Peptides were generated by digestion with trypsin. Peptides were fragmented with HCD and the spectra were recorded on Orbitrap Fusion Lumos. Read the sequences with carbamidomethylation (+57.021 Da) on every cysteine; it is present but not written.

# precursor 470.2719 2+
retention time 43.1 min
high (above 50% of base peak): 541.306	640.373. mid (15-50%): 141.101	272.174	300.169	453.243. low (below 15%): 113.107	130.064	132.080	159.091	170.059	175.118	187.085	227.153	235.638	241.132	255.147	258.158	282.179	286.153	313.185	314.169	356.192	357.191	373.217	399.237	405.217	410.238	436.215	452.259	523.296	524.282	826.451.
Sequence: LWVAPPTR
Confidence: very strong
Modifications: none; Elemental formula: C45H70N12O10; Theoretical neutral mass: 938.5338 Da; Precursor error: -4.8 ppm; Explained intensity: 80%; Measured neutral mass: 938.529 Da; Residues the ladder does not order: P6-T7
Assigned peaks:
m/z 159.091: imm W
m/z 175.118: y1
m/z 235.638: y4^2
m/z 258.158: int(WV-28)
m/z 272.174: a2
m/z 286.153: int(WV)
m/z 300.169: b2
m/z 356.192: y3-17
m/z 357.191: int(WVA)
m/z 373.217: y3
m/z 399.237: b3
m/z 405.217: y7-17^2
m/z 452.259: b4-18
m/z 453.243: y4-17
m/z 523.296: y5-18
m/z 524.282: y5-17
m/z 541.306: y5
m/z 640.373: y6
m/z 826.451: y7